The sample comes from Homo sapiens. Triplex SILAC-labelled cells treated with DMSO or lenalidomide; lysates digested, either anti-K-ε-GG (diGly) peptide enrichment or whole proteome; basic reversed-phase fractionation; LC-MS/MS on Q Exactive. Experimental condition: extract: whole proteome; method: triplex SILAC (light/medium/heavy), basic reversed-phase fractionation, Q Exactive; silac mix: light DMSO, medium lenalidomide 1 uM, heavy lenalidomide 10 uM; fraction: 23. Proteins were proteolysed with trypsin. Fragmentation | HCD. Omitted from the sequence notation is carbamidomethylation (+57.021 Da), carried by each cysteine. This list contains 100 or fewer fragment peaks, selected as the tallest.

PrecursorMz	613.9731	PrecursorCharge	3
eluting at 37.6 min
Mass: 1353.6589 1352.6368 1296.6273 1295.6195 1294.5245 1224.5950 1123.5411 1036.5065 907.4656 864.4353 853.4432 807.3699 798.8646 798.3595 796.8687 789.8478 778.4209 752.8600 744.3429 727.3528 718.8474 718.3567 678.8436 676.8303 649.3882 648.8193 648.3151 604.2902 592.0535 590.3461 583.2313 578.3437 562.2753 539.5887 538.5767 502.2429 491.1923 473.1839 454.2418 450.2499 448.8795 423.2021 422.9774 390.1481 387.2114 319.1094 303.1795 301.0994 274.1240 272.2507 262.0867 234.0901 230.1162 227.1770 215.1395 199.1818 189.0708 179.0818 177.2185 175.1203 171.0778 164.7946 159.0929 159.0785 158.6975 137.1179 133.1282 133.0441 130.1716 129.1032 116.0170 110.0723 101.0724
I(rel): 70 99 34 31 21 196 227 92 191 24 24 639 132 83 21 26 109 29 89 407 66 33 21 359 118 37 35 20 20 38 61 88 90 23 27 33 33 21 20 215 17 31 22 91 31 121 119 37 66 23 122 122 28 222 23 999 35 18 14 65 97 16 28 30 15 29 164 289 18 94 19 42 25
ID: IICTGATSEEEAKFGAR
Match confidence: 0.99
Modifications: only the fixed ones | Calculated monoisotopic mass: 1838.8833 Da | Intensity explained: 81% | Cleavages seen: 14 of 16 | From protein: TATA box-binding protein-like 1 (TBPL1, P62380) | Species: Homo sapiens
Matched peaks: {"immonium C(cam)": 133.0441, "internal-TG": 159.0785, "y1": 175.1203, "a2": 199.1818, "b2": 227.1770, "internal-TGA": 230.1162, "internal-CT-CO": 234.0901, "internal-CT": 262.0867, "internal-IC": 274.1240, "internal-CTG-H2O": 301.0994, "y3": 303.1795, "internal-CTG": 319.1094, "b3": 387.2114, "internal-CTGA": 390.1481, "y4": 450.2499, "y8²⁺": 454.2418, "y10²⁺": 562.2753, "y5": 578.3437, "y11-NH3²⁺": 604.2902, "y12²⁺": 648.3151, "y12²⁺ M+1": 648.8193, "y6": 649.3882, "y13²⁺": 676.8303, "y14-H2O²⁺": 718.3567, "y14-NH3²⁺": 718.8474, "y14²⁺": 727.3528, "y7": 778.4209, "y15-H2O²⁺": 798.3595, "y15-NH3²⁺": 798.8646, "y15²⁺": 807.3699, "y8": 907.4656, "y9": 1036.5065, "y10": 1123.5411, "y11": 1224.5950, "y12": 1295.6195, "y12 M+1": 1296.6273, "y13": 1352.6368}